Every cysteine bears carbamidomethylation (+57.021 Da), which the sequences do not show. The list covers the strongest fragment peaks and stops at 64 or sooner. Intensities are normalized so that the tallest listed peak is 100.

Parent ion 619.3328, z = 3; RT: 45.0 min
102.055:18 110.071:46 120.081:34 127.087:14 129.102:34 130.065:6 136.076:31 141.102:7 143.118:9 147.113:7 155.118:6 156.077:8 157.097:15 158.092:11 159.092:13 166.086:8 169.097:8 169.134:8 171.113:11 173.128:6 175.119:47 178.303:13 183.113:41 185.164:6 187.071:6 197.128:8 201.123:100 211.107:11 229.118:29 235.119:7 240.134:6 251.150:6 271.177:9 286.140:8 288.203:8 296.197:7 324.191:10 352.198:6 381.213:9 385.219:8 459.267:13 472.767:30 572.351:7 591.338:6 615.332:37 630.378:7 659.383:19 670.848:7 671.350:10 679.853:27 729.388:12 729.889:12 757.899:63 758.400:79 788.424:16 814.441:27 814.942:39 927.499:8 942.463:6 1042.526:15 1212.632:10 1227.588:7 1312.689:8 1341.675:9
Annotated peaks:
a2: 201.123
y14^2 iso1: 758.400
y14^2: 757.899
y1: 175.119
y15^2 iso1: 814.942
y11^2: 615.332
internal GV-28: 129.102
y8^2: 472.767
b2: 229.118
y15^2: 814.441
y12^2: 679.853
y6: 659.383
a1: 102.055
y7: 788.424
y9-17: 1042.526
internal GV: 157.097
y4: 459.267
y13^2 iso1: 729.889
y13^2: 729.388
internal IG: 171.113
y1-17: 158.092
b2-18: 211.107
b3-18: 324.191
y11-17: 1212.632
y12-18^2 iso1: 671.350
y12-17: 1341.675
internal IG-28: 143.118
b4-18: 381.213
y2-17: 271.177
y8-17: 927.499
internal GVE: 286.140
y2: 288.203
y3-17: 385.219
y5: 572.351
y12-18^2: 670.848
internal EG: 187.071
Top candidate: EVIGVEGLDRESLGNLR
Match confidence: high
Also possible: none close
Modifications: none | Chemical formula: C78H134N24O28 | Calculated monoisotopic mass: 1854.9799 Da | Precursor mass error: -1.8 ppm | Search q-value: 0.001 | Organism: Scylla paramamosain | Residues the ladder does not order: E1-V2, G7-D9, G14-N15

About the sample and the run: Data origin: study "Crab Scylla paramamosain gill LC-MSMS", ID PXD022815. Biological source: Scylla paramamosain. Enzymatic digestion was performed using trypsin. Note that the data were acquired on Orbitrap Fusion Lumos with HCD fragmentation.